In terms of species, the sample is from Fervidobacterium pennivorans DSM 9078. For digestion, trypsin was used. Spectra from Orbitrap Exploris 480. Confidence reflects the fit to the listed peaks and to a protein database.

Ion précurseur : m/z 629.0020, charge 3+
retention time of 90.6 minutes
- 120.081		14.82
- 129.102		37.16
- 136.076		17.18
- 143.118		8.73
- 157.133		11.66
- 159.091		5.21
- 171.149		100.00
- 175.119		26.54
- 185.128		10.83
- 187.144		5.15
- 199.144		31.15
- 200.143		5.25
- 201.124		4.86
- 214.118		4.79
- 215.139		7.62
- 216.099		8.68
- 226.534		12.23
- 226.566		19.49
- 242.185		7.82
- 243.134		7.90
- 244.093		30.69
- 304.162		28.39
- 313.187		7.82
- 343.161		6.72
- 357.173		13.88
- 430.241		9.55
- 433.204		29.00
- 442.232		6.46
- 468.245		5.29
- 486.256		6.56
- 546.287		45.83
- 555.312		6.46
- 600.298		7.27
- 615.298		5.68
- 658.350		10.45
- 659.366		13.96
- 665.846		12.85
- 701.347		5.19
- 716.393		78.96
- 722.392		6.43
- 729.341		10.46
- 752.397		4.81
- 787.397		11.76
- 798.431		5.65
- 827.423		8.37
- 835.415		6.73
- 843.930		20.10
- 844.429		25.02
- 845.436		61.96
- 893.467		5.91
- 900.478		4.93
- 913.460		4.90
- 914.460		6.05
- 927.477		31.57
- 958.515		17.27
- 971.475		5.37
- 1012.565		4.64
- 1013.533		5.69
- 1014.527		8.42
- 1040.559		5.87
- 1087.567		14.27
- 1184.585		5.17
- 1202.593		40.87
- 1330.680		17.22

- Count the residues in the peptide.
  Number of residues: 16.

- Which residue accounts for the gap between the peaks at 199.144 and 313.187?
  The gap amounts to 114.043; the matching residue is asparagine (N) at residue mass 114.043.

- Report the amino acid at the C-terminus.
  Arginine (R)

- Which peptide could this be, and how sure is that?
  VVNELKDEIEGLLEER (secure)

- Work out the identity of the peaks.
  y1 at 175.12, y2 at 304.16, y3 at 433.20, y4 at 546.29, y5 at 659.37, y6 at 716.39, y7 at 845.44, y8 at 958.52, y9 at 1087.57, y10 at 1202.59, y11 at 1330.68, y11++ at 665.85, y12++ at 722.39, y14++ at 843.93, y15++ at 893.47, b2 at 199.14, b3 at 313.19, b4 at 442.23, b5 at 555.31, b7 at 798.43, b8 at 927.48, b9 at 1040.56, y7-H2O at 827.42, y10-H2O at 1184.59, y14-NH3++ at 835.42, a2 at 171.15, a9 at 1012.57, internal VN at 214.12, internal EL-CO at 215.14, internal NE-CO at 216.10, internal LK at 242.19, internal EL at 243.13, internal NE at 244.09, internal VNE at 343.16, internal NEL at 357.17, internal ELKD at 486.26, y14++ 13C at 844.43

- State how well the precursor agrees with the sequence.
  The calculated m/z comes out at 629.0020, for an error of +0.1 ppm.

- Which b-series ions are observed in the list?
  b2, b3, b4, b5, b7, b8 and b9.

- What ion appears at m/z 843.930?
  The peak at m/z 843.930 is the ion y14++, which here means the last 14 residues (NELKDEIEGLLEER), charge 2+.